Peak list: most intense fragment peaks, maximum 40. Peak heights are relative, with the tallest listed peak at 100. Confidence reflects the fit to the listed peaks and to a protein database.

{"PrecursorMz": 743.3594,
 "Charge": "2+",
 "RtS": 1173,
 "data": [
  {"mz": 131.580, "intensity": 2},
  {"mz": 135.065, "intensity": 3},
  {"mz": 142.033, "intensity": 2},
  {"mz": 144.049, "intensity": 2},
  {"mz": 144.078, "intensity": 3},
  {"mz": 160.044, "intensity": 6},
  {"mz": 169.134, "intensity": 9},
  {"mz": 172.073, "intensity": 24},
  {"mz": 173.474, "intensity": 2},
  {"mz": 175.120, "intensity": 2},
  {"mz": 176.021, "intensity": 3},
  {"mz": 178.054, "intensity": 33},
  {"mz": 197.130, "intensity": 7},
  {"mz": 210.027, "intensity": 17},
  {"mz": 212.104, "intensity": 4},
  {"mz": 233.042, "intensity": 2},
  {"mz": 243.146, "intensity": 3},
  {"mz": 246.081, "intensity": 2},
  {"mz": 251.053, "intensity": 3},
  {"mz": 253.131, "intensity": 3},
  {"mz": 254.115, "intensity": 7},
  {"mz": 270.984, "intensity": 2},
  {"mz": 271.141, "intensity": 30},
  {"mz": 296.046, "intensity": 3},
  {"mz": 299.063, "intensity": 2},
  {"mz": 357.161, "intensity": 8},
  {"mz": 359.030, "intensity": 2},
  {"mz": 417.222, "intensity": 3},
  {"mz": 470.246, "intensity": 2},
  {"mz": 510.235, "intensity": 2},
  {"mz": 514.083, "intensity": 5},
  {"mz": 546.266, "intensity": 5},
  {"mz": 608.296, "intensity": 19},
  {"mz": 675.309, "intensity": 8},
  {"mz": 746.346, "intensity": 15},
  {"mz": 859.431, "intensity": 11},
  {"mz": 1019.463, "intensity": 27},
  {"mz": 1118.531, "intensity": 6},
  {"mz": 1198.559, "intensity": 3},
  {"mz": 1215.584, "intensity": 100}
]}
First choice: NGVPVC[Carbamidomethyl]LAEENQR, probability 0.99
Modified residues: carbamidomethylation on C6
Molecular formula: C60H100N20O22S
Monoisotopic mass: 1484.7042 Da
Precursor mass error: +0.0 ppm
Share of listed intensity explained: 76%
Bonds covered: 10 of 12
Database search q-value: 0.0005
Neutral mass: 1484.704 Da
Order not fixed by the main ion series: N1-G2, N11-Q12
Explained peaks: a2 (144.078), int(VP-CO) (169.134), b2 (172.073), y1 (175.120), int(VP) (197.130), a3 (243.146), b3-H2O (253.131), b3-NH3 (254.115), b3 (271.141), int(PVC[Carbamidomethyl]) (357.161), y3 (417.222), int(PVC[Carbamidomethyl]L) (470.246), y8++ (510.235), y4 (546.266), y10++ (608.296), y5 (675.309), y6 (746.346), y7 (859.431), y8 (1019.463), y9 (1118.531), y10-NH3 (1198.559), y10 (1215.584)

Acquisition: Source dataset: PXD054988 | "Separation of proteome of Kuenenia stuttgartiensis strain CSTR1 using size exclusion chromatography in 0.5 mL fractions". The sample derives from Candidatus Kuenenia stuttgartensis. Conditions of this sample: run type: fraction series; strain: CSTR1; material: cell extract; extract: size exclusion fraction F17 (0.5 mL); fraction: F17. Protein cleavage by trypsin. For these measurements the instrument was Orbitrap Fusion and fragmentation was done by HCD.